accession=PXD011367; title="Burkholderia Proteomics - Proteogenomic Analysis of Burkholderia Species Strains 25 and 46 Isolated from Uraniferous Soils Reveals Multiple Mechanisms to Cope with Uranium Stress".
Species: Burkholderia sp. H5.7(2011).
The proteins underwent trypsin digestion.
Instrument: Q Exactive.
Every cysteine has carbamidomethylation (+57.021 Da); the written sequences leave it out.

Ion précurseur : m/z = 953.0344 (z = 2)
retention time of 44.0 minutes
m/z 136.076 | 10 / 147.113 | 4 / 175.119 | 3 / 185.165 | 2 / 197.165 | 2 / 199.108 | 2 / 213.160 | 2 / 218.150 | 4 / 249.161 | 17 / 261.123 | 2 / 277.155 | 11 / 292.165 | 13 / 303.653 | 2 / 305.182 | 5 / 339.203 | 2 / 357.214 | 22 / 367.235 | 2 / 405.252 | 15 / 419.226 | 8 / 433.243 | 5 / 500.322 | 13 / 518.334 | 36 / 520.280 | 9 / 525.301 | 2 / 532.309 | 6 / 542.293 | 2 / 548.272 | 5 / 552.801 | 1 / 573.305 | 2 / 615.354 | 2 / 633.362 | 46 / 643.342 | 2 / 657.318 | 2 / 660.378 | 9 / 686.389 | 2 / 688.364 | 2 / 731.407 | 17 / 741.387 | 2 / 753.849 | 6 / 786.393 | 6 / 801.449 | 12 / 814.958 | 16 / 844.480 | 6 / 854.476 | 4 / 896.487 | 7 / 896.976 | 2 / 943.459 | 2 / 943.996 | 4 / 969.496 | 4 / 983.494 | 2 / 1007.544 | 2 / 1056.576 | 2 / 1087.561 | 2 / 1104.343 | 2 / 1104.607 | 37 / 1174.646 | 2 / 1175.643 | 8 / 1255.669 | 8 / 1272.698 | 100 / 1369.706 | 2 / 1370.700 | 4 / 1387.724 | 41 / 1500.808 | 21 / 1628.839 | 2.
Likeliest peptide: LYKIDPAPYIAQLNSAK
Confidence in the match: uncertain
Competing matches: LYKIDPAPYLAQLNSAK - uncertain
I/L variants: identical fragment masses.
Observed mass: 1904.054 Da
Fragment assignments for the first candidate:
- y1, 147.11
- y2, 218.15
- y3, 305.18
- y4, 419.23
- y5, 532.31
- y7, 731.41
- y9, 1007.54
- y10, 1104.61
- y10 2+, 552.80
- y11, 1175.64
- y12, 1272.70
- y13, 1387.72
- y14, 1500.81
- y15 2+, 814.96
- y16 2+, 896.49
- b2, 277.16
- b3, 405.25
- b4, 518.33
- b5, 633.36
- b7, 801.45
- b10, 1174.65
- y6-NH3, 643.34
- y12-NH3, 1255.67
- y13-H2O, 1369.71
- y13-NH3, 1370.70
- b4-H2O, 500.32
- b5-H2O, 615.35
- a2, 249.16
- int. PY, 261.12
- int. YK, 292.17
- int. KID, 357.21
- int. YKID, 520.28
- int. PYIAQ, 573.31
- int. PYIAQL, 686.39
- Imm-Y, 136.08